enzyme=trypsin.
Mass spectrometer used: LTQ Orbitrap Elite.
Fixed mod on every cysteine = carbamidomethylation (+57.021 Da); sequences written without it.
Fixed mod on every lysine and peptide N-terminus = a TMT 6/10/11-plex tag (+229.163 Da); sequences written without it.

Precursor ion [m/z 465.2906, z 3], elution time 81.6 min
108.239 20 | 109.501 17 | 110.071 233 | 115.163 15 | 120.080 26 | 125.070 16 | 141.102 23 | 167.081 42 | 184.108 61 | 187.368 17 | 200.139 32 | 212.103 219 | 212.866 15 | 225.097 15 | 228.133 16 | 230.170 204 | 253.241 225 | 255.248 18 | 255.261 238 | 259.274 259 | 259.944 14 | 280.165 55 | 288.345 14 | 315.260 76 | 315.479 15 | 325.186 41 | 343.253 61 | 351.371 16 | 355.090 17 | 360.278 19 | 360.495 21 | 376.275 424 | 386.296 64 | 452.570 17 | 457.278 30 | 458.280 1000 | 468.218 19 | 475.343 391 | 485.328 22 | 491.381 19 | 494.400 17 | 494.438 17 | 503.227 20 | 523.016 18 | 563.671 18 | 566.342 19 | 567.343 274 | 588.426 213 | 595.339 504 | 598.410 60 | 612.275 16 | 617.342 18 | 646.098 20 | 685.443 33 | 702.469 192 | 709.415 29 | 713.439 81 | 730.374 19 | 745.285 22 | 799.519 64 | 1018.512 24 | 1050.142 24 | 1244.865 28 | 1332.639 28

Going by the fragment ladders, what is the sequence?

The neutral mass of the precursor (m/z 465.2906, 3+) is 1392.850 Da.

y series from the C-terminal end, starting value H2O + H+ (19.018):
y1 376.275: +357.257 = K(+229.16)
y2 475.343: +99.068 = V
y3 588.426: +113.083 = L/I
y4 702.469: +114.043 = N
y5 799.519: +97.050 = P
How far from the last y ion to MH+? 594.34 = a gap (residues unknown)

Beginning at a proton (1.007), read the b ions from the N-terminus:
b1 343.253: +342.246 = L/I with the terminal +229.16
b2 458.280: +115.027 = D
b3 595.339: +137.059 = H

The peptide that matches is LDHPNIVK, with a calculated mass of 1392.849 Da. Note that the steps do not separate L from I.

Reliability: 99%
Marked peaks: {"110.07": "imm(H)", "184.11": "internal PN-28", "200.14": "internal NI-28", "212.10": "internal PN", "228.13": "internal NI", "230.17": "whole tag", "315.26": "a1", "325.19": "internal PNI", "343.25": "b1", "376.28": "y1", "458.28": "b2", "475.34": "y2", "567.34": "a3", "588.43": "y3", "595.34": "b3", "685.44": "y4-17", "702.47": "y4", "799.52": "y5"}